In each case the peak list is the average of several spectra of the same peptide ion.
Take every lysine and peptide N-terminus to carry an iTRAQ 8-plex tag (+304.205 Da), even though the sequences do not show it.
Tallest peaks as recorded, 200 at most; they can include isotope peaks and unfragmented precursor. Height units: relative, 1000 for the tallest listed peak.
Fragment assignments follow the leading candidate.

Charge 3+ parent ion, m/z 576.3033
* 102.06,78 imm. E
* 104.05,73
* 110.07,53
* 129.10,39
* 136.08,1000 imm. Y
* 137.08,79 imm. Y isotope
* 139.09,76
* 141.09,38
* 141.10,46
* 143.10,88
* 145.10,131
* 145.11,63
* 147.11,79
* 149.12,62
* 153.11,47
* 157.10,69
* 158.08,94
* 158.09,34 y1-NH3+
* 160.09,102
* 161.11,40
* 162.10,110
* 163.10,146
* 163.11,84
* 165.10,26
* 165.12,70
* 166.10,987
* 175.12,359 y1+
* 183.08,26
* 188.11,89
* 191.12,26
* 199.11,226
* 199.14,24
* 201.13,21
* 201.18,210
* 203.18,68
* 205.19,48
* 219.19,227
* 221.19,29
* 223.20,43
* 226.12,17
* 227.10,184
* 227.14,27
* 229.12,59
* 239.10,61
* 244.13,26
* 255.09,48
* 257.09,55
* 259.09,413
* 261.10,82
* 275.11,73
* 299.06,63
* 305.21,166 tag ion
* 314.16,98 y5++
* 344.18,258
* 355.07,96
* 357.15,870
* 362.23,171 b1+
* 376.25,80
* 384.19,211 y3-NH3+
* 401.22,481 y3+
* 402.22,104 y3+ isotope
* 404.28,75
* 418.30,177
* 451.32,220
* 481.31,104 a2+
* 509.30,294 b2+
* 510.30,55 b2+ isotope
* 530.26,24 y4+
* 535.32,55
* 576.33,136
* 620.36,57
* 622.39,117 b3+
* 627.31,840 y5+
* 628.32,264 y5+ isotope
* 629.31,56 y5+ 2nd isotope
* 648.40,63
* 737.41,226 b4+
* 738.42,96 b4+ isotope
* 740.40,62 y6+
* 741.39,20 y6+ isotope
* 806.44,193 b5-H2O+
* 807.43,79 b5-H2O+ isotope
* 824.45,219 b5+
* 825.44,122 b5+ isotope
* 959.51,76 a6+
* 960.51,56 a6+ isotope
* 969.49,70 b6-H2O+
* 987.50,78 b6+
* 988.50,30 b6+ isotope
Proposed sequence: GFLDSYIPEPER (confidence 0.99)
PTMs: only the fixed ones | Matched intensity: 46% | Residues whose order the peaks leave open: P10-E11

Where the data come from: Sampled organism(s): Escherichia coli. MS2 fragmentation method: HCD.